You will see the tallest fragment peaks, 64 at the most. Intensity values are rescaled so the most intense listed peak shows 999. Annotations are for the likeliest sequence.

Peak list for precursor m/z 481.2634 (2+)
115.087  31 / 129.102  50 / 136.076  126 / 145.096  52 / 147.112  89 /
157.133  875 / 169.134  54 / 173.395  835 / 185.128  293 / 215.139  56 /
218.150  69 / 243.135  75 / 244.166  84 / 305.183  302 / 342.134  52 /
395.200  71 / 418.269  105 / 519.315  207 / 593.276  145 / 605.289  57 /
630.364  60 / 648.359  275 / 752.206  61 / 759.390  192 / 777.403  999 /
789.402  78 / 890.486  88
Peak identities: y1-H2O (129.102), y1 (147.112), a2 (157.133), b2 (185.128), int. TI (215.139), y2 (218.150), int. LE (243.135), y3 (305.183), y4 (418.269), y5 (519.315), y6 (648.359), y7-H2O (759.390), y7 (777.403), y8 (890.486)
Suggested sequence: ALEETISAK
Certainty: near certain, 99%
Other candidates: n/a
PTMs: none
Formula: C41H72N10O16
Explained intensity: 68%
Bond coverage: 8 of 8
Measured neutral mass: 960.512 Da

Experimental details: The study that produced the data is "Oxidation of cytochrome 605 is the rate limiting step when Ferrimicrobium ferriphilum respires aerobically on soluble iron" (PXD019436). Sample species: Ferrimicrobium acidiphilum DSM 19497. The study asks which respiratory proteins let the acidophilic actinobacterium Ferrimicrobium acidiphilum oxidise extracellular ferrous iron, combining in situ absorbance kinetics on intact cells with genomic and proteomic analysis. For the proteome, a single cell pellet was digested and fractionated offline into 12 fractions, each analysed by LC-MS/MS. Protease used: trypsin. MS2 spectra: HCD, acquired on Orbitrap Fusion.